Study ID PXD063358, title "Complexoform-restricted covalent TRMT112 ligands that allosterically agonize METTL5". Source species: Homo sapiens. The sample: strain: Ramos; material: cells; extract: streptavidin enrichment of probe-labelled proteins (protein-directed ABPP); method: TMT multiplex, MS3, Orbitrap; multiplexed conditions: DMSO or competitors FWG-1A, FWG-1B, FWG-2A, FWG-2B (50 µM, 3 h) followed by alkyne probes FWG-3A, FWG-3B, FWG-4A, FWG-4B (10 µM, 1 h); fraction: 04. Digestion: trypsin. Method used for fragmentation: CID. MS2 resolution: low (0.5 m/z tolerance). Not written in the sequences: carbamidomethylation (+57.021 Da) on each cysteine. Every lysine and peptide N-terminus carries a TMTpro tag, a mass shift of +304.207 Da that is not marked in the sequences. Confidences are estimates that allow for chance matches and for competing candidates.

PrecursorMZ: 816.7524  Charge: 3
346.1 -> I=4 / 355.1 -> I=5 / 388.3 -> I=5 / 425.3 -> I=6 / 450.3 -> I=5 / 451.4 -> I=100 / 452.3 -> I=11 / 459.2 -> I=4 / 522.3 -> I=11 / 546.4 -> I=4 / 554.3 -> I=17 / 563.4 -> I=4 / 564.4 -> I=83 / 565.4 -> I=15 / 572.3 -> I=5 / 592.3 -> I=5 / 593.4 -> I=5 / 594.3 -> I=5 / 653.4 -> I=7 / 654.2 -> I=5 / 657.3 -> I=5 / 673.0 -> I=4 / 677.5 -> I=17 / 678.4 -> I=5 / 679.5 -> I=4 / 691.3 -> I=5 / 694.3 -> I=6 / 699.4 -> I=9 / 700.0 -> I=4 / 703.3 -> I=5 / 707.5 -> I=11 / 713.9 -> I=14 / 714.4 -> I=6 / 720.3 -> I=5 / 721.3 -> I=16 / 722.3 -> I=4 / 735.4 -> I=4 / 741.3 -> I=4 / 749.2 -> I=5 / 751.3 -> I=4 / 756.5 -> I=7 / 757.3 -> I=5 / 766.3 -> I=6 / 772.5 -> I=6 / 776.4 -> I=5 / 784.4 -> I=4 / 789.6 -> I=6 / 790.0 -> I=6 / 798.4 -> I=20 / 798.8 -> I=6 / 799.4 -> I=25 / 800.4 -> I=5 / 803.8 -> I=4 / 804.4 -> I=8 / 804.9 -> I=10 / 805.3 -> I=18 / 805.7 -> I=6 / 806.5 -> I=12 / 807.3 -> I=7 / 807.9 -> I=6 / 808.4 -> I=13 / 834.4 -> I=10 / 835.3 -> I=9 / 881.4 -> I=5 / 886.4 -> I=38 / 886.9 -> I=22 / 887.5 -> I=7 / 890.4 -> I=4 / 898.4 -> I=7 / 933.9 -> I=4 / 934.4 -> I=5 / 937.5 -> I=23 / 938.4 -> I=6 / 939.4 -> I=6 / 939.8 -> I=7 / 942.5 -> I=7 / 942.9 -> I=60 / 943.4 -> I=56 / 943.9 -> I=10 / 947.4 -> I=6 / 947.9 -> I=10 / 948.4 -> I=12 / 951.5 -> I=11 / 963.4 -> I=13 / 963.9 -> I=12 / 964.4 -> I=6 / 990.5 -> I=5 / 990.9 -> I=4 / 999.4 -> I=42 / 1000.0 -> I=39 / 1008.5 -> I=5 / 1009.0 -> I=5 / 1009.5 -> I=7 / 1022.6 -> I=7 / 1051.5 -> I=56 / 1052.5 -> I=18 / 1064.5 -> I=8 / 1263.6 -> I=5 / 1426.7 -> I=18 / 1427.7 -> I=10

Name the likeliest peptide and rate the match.
  ASMDVENPDYSEEILK 99%

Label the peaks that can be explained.
- 451.4: y1
- 452.3: y1 M+1
- 546.4: y2-18
- 564.4: y2
- 565.4: y2 M+1
- 594.3: b3
- 677.5: y3
- 678.4: y3 M+1
- 691.3: b4-18
- 699.4: y9^2+
- 713.9: b10^2+
- 756.5: y10^2+
- 806.5: y4
- 807.3: y4 M+1
- 808.4: b5
- 886.4: b13^2+
- 937.5: b6
- 938.4: b6 M+1
- 942.9: b14^2+
- 999.4: b15^2+
- 1022.6: y6
- 1051.5: b7
- 1052.5: b7 M+1
- 1263.6: b9
- 1426.7: b10
- 1427.7: b10 M+1

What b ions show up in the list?
b3, b5, b6, b7, b9, b10, b13, b14 and b15.

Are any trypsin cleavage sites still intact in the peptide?
Zero missed sites.

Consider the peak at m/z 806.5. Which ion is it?
mz=806.5; ion=y4; description=the last 4 residues (EILK), charge 1+

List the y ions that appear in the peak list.
y1, y2, y3, y4, y6, y9 and y10.